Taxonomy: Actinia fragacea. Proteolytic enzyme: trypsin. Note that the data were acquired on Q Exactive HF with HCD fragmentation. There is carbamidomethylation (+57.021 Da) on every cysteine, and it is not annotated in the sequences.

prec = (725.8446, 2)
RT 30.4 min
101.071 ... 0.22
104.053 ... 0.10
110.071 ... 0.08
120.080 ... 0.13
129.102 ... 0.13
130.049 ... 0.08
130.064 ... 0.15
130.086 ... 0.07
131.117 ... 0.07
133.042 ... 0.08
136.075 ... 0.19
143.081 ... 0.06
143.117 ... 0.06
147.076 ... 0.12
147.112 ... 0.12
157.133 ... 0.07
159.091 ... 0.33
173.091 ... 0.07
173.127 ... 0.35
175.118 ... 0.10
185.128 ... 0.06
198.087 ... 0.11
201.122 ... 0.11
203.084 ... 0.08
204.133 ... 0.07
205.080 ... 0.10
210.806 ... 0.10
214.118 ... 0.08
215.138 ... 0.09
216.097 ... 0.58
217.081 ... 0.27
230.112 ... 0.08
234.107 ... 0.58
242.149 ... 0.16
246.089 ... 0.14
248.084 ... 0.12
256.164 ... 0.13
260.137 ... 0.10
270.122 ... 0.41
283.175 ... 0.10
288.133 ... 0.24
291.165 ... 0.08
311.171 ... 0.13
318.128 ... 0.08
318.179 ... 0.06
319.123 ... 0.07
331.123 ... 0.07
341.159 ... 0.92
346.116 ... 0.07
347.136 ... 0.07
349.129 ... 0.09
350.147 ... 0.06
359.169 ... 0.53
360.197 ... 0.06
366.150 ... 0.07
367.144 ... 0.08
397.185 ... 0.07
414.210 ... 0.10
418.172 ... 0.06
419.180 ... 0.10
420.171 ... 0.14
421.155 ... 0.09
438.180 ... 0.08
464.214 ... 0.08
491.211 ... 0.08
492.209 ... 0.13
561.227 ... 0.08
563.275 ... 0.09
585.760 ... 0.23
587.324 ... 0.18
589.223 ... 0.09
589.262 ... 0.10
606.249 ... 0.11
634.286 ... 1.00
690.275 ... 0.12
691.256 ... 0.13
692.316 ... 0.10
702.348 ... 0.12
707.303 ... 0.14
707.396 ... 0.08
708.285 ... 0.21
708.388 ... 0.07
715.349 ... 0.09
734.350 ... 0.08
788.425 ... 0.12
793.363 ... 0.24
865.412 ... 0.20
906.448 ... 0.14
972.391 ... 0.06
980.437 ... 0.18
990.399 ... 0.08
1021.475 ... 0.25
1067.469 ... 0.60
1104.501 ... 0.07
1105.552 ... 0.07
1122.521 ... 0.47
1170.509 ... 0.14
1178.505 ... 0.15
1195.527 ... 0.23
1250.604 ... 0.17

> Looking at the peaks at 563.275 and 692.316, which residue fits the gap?
A residue mass of 129.043, that of glutamate (E), matches the observed gap of 129.041.

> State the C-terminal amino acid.
K = lysine.

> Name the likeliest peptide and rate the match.
GGTLTDLTENSASGK [90%]

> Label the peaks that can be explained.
[(129.102, "y(1)-H2O+"), (130.086, "y(1)-NH3+"), (147.112, "y(1)+"), (198.087, "b(3)-H2O+"), (204.133, "y(2)+"), (216.097, "b(3)+"), (291.165, "y(3)+"), (311.171, "b(4)-H2O+"), (397.185, "y(8)++"), (563.275, "y(6)+"), (692.316, "y(7)+"), (793.363, "y(8)+"), (906.448, "y(9)+"), (1021.475, "y(10)+"), (1104.501, "y(11)-H2O+"), (1122.521, "y(11)+")]

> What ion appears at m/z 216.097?
The m/z 216.097 peak is b(3)+, meaning the first 3 residues (GGT), charge 1+.

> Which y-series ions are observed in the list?
y1, y2, y3, y6, y7, y8, y9, y10 and y11.

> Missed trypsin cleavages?
No.

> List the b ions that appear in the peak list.
b3.